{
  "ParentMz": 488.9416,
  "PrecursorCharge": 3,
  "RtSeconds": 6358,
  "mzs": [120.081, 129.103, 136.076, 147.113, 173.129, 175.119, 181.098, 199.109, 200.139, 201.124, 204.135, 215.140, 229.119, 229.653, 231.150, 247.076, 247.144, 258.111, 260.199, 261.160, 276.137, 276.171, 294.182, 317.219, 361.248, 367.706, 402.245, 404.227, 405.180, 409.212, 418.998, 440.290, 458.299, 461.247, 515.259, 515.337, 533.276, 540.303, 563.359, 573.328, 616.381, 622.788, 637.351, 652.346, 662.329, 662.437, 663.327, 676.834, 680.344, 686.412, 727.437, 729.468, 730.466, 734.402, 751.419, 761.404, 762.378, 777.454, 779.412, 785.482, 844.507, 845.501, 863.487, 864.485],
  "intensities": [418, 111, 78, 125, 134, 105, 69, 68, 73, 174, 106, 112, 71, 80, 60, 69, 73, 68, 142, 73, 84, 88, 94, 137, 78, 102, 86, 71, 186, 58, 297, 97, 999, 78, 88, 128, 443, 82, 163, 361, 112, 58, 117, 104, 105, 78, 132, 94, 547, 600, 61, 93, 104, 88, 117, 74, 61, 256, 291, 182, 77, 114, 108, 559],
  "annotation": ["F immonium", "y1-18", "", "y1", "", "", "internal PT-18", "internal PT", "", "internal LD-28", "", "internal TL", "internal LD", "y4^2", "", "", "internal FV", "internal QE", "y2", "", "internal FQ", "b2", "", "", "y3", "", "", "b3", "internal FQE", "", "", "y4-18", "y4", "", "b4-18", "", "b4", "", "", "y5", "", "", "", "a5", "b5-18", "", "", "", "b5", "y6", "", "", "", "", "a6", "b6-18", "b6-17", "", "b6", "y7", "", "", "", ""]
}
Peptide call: KFQEFVLDPTLK
Assignment confidence: very high, 99%
Modified residues: none
Cleavages seen: 10 of 11
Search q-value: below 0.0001
From protein: Oligomycin sensitivity conferral protein (atp-3, Q7JNG1)
Taxon: Caenorhabditis elegans
Order not shown by the fragments: K1-F2

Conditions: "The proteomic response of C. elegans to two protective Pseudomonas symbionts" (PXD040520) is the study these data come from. The analysed material came from Caenorhabditis elegans. The sample: material: whole body; genotype: wild type; treatment: Escherichia coli OP50 (control); time: 12 h post L4 (young adult); medium: peptone-free medium plates. Proteolysis: trypsin. The instrument was Orbitrap Fusion Lumos, and the fragmentation method was HCD.